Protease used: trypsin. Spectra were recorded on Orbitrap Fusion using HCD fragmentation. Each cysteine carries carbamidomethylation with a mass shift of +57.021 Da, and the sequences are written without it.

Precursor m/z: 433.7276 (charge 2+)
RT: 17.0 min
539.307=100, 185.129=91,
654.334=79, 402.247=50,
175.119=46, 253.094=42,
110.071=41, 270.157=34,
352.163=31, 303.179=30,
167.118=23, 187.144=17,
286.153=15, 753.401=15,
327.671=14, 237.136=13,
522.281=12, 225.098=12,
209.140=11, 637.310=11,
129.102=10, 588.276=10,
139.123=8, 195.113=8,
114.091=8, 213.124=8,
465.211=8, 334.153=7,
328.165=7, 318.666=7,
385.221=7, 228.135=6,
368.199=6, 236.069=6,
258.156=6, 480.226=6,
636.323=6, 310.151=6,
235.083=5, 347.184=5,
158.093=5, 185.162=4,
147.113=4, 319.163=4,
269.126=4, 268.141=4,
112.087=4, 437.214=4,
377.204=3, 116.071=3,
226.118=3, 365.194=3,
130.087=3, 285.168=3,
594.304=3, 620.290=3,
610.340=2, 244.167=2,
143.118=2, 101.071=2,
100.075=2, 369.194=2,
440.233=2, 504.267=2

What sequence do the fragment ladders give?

Precursor m/z 433.7276 at 2+ works out to 865.441 Da neutral mass.

y series, read from the C-terminus, beginning at water plus a proton (19.018):
y1 175.119: +156.101 = R
y2 303.179: +128.060 = Q
y3 402.247: +99.068 = V
y4 539.307: +137.060 = H
y5 654.334: +115.027 = D
y6 753.401: +99.067 = V
Last y -> MH+ (whole peptide): 113.05 = A with the terminal +42.01

b series, N-terminal residue first, counted from a proton (1.007):
b? 213.124: +212.117 = an open gap
b? 465.211: +252.087 = a gap that may be D + H (this step gives no order)
MH+ less water exceeds the last b ion by 383.23, corresponding to an open gap

[Acetyl]-AVDHVQR matches; calculated mass 865.441 Da.

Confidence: fairly confident, 90%
Peaks accounted for: 175.119 is y(1)+; 303.179 is y(2)+; 402.247 is y(3)+; 539.307 is y(4)+; 270.157 is y(4)++; 654.334 is y(5)+; 327.671 is y(5)++; 753.401 is y(6)+; 377.204 is y(6)++; 213.124 is b(2)+; 465.211 is b(4)+; 158.093 is y(1)-NH3+; 285.168 is y(2)-H2O+; 286.153 is y(2)-NH3+; 385.221 is y(3)-NH3+; 522.281 is y(4)-NH3+; 636.323 is y(5)-H2O+; 637.310 is y(5)-NH3+; 318.666 is y(5)-H2O++; 368.199 is y(6)-H2O++; 195.113 is b(2)-H2O+; 185.129 is a(2)+; 437.214 is a(4)+; 209.140 is int(HV-CO); 225.098 is int(DH-CO); 228.135 is int(VQ); 237.136 is int(HV); 253.094 is int(DH); 352.163 is int(VDH); 365.194 is int(HVQ); 101.071 is imm Q; 110.071 is imm H; 112.087 is imm R-NH3